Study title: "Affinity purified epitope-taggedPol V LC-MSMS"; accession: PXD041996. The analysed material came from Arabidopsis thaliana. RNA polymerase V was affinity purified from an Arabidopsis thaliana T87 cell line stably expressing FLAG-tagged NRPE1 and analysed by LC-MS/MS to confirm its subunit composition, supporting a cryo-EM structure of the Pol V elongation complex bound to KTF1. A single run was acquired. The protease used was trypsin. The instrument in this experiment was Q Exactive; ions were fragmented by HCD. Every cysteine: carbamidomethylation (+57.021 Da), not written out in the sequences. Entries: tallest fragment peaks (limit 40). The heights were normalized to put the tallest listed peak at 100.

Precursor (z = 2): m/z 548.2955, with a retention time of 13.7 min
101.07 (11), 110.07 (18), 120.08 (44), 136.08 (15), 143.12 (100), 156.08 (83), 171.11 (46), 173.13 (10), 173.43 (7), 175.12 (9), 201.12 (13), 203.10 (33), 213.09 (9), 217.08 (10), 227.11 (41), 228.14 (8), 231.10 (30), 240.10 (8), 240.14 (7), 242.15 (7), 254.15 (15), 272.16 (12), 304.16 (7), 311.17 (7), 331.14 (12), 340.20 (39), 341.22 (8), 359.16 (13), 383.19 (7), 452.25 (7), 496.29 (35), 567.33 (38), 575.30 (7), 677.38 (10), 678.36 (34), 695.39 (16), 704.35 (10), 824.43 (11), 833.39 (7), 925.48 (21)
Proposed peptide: AVTEQAGVLAH
Confidence in the match: confident, 99%
Other possibilities: none close
Matched intensity: 79%
Cleavages seen: 8 of 10
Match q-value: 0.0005
Peptide ends: one end was not made by the enzyme
Order taken from the database: A1-V2, G7-V8
Assignments:
101.07 11 imm Q
110.07 18 imm H
120.08 44 unknown
136.08 15 unknown
143.12 100 a2
156.08 83 y1
171.11 46 b2
173.13 10 int VT-CO
173.43 7 unknown
175.12 9 unknown
201.12 13 int VT
203.10 33 int TE-CO
213.09 9 int TE-H2O
217.08 10 unknown
227.11 41 y2
228.14 8 int AGV
231.10 30 int TE
240.10 8 unknown
240.14 7 unknown
242.15 7 unknown
254.15 15 b3-H2O
272.16 12 b3
304.16 7 unknown
311.17 7 unknown
331.14 12 unknown
340.20 39 y3
341.22 8 int AGVL
359.16 13 int TEQ
383.19 7 b4-H2O
452.25 7 unknown
496.29 35 y5
567.33 38 y6
575.30 7 unknown
677.38 10 unknown
678.36 34 y7-NH3
695.39 16 y7
704.35 10 unknown
824.43 11 y8
833.39 7 unknown
925.48 21 y9